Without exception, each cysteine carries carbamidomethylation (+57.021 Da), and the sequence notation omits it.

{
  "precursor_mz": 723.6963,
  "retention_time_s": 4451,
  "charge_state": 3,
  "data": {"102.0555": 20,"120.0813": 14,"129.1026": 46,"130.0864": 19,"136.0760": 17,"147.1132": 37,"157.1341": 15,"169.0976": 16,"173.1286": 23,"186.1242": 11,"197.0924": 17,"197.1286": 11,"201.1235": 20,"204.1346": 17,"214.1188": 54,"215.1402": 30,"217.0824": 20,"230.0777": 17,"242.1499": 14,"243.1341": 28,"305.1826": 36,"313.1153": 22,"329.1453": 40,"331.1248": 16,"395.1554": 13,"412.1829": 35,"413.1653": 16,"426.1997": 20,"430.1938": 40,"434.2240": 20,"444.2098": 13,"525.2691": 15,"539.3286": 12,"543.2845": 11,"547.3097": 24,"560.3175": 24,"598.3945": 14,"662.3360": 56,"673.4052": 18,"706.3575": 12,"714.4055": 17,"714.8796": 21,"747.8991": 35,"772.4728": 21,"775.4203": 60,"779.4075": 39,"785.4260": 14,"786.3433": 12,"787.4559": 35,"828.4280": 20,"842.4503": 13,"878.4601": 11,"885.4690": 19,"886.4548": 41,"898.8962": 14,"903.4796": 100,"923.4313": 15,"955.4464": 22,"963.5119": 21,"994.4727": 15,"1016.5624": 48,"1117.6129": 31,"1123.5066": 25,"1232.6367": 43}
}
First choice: SLDDLRDYCQPHAPGALLK [strong]
Mods: only the fixed ones | Formula: C94H149N27O30S | Share of listed intensity explained: 15% | Bonds covered: 5 of 18 | Residues the ladder does not order: S1-L2, D3-A13, P14-A16
Annotation: {"147.1132": "y1", "598.3945": "y6", "201.1235": "b2", "786.3433": "b13++", "898.8962": "b16++", "955.4464": "b17++", "129.1026": "y1-H2O", "130.0864": "y1-NH3", "413.1653": "b4-H2O", "173.1286": "a2", "136.0760": "immonium Y"}
Probably mixed in: VNDTIQIDLETGK (2+, m/z 723.38): y2 204.1346, b2 214.1188, y3 305.1826, b3 329.1453, b4 430.1938, y4 434.2240, y5 547.3097, y6 662.3360, y7 775.4203, y8 903.4796, y9 1016.5624, y10 1117.6129, y11 1232.6367

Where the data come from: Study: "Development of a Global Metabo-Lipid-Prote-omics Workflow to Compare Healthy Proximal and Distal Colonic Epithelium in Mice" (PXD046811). The sample was prepared from Mus musculus. The sample: genotype: wild type; health: healthy. Protease used: trypsin. Which instrument and fragmentation? Q Exactive HF-X and HCD.